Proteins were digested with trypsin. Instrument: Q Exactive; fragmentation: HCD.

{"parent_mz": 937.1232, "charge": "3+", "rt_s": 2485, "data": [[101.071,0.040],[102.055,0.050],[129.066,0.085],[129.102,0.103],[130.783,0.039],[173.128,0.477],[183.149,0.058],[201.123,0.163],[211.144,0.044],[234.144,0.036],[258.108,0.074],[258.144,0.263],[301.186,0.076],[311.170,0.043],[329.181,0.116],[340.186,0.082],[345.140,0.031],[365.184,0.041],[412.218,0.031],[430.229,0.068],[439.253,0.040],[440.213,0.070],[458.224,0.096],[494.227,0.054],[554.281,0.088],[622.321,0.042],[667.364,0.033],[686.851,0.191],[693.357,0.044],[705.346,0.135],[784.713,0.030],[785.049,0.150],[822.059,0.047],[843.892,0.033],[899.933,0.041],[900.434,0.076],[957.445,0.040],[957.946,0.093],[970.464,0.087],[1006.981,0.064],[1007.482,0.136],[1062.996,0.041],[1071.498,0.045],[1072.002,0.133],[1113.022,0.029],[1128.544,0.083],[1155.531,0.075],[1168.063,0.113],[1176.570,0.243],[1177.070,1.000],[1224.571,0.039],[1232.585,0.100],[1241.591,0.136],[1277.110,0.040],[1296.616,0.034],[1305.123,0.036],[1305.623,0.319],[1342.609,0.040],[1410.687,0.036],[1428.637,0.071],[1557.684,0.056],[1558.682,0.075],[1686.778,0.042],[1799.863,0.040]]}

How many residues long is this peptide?
It contains 27 residues.

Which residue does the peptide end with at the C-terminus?
Lysine (K).

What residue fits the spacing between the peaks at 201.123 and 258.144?
Gap of 57.021 observed, consistent with residue mass 57.021 for glycine (G).

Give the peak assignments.
y2: 234.144
y3: 365.184
y4: 494.227
y5: 622.321
y6: 693.357
y9: 970.464
y14: 1428.637
y15: 1557.684
y17^2: 899.933
y18^2: 957.445
y19^2: 1006.981
y20^2: 1071.498
y22^2: 1176.570
y25^2: 1305.123
b2: 201.123
b3: 258.144
b4: 329.181
b5: 458.224
y1-18: 129.102
y20-17^2: 1062.996
y22-17^2: 1168.063
y23-17^2: 1232.585
y25-17^2: 1296.616
b4-18: 311.170
b5-18: 440.213
a2: 173.128
a4: 301.186
a5: 430.229
internal-GAE: 258.108
internal-EPL: 340.186
internal-PLEV: 439.253
internal-PLEVD: 554.281
internal-PLEVDL: 667.364
imm. Q: 101.071
imm. E: 102.055
y17^2+i: 900.434
y19^2+i: 1007.482
y15+i: 1558.682

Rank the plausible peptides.
SLGAEPLEVDLKESGEGQGGYAKEMSK, confident, 99%

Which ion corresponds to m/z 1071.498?
Peak at m/z 1071.498, assigned y20^2: the last 20 residues (EVDLKESGEGQGGYAKEMSK), charge 2+.